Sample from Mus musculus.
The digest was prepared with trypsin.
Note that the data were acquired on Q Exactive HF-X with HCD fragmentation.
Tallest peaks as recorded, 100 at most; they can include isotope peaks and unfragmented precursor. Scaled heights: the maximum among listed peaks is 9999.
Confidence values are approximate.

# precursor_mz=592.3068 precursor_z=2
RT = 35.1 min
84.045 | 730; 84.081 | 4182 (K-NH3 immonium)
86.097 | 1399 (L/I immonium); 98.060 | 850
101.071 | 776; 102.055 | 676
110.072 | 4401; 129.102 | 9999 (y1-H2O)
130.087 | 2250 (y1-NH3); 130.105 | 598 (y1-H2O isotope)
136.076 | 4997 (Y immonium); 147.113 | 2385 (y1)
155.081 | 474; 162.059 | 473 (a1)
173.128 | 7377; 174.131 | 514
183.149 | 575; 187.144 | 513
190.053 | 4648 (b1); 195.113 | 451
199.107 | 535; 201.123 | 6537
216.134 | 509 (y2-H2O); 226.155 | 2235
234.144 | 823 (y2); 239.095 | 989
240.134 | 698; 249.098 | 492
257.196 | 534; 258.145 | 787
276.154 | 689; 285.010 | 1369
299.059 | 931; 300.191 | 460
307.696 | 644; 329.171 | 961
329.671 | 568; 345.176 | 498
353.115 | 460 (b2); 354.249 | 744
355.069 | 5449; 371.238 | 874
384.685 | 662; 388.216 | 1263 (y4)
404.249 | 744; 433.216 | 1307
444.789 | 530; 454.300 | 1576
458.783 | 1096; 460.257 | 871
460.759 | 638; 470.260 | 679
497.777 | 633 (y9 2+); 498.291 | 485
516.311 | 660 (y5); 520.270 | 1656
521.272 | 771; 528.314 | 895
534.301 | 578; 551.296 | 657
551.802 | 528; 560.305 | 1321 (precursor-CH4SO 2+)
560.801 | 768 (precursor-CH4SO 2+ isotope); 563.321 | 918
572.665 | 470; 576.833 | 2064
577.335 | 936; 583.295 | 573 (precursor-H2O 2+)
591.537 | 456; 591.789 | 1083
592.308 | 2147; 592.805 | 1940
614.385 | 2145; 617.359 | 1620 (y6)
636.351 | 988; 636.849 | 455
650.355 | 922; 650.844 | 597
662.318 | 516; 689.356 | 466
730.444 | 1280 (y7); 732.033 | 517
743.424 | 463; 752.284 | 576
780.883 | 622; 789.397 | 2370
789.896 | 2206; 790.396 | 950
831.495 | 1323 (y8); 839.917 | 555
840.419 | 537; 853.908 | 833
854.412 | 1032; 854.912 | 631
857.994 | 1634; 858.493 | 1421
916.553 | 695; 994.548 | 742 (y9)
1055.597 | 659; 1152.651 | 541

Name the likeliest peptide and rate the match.
- (ac)-M(ox)YTITKGPSK (99%)

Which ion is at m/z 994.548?
Identity of m/z 994.548: y9 - the last 9 residues (YTITKGPSK), charge 1+.

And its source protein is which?
MAPK regulated corepressor interacting protein 2 (Mcrip2, Q9CQB2), residues 1 to 10.